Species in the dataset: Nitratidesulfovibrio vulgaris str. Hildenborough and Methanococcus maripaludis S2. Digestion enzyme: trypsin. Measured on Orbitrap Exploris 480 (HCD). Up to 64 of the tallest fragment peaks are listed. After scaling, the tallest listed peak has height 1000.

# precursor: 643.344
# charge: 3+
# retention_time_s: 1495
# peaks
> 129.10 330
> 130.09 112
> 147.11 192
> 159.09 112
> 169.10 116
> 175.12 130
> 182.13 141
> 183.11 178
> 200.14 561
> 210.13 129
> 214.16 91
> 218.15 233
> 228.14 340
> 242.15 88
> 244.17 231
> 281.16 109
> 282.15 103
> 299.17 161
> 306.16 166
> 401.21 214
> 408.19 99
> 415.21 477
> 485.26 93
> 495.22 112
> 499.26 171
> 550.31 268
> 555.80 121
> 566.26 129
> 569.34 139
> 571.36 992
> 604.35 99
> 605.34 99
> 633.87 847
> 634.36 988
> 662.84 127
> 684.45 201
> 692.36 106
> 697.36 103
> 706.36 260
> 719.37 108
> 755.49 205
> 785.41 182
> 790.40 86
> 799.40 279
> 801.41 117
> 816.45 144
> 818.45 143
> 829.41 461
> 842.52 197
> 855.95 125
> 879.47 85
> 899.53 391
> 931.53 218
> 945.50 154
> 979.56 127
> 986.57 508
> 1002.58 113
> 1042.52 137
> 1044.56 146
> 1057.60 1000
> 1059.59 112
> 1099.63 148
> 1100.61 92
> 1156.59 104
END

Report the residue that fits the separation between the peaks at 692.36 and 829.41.
Here the gap is 137.05, a match for histidine (H) with its residue mass of 137.06.

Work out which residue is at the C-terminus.
K, that is, lysine.

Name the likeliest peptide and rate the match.
RFMKEHPALVDSWLAK (confidence 90%)

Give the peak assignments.
y(2)-H2O (200.14), b(6)++ (415.21), b(6) (829.41), y(1)-H2O (129.10), b(13)++ (799.40), y(10)++ (550.31), b(12)++ (706.36), y(2) (218.15), y(8) (931.53), y(7)-NH3++ (401.21), y(1) (147.11), b(8)++ (499.26), y(10) (1099.63), y(7) (818.45), b(11)++ (662.84), b(14)++ (855.95), b(9)++ (555.80), y(7)-NH3 (801.41), y(9) (1002.58), y(1)-NH3 (130.09), imm(W) (159.09), y(6) (719.37), b(5) (692.36), b(12)-H2O++ (697.36), y(5) (604.35), b(10)++ (605.34), b(13)-H2O++ (790.40)
Likely interfering peptide: QVASGSAIPSLVR [z=2] - y(1) (175.12), b(2) (228.14), b(3) (299.17), y(5) (571.36), y(6) (684.45), y(8) (842.52), y(9) (899.53), y(10) (986.57), y(11) (1057.60)